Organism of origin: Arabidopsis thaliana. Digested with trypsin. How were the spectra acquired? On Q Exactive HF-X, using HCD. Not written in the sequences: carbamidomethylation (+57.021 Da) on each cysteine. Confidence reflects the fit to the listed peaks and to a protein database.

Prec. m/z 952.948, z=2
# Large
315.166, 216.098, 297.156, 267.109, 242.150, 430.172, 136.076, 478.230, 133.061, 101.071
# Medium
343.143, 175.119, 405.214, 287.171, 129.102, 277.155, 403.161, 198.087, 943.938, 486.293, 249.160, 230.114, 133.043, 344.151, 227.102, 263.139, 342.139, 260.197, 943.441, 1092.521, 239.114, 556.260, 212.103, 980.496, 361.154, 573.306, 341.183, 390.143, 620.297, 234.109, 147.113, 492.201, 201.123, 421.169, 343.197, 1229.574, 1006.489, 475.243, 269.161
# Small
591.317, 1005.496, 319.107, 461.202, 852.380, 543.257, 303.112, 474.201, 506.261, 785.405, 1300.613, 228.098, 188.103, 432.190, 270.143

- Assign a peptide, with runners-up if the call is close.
  EYQALAHCFGQNPELK
Assignment confidence: 99%
Other candidates: none

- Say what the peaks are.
  y1 147.11
y2 260.20
y4 486.29
y9 1092.52
y10 1229.57
y11 1300.61
b3 421.17
y1-H2O 129.10
b3-H2O 403.16
b4-H2O 474.20
prec-H2O++ 943.94
Q immonium 101.07
C(cam) immonium 133.04
Y immonium 136.08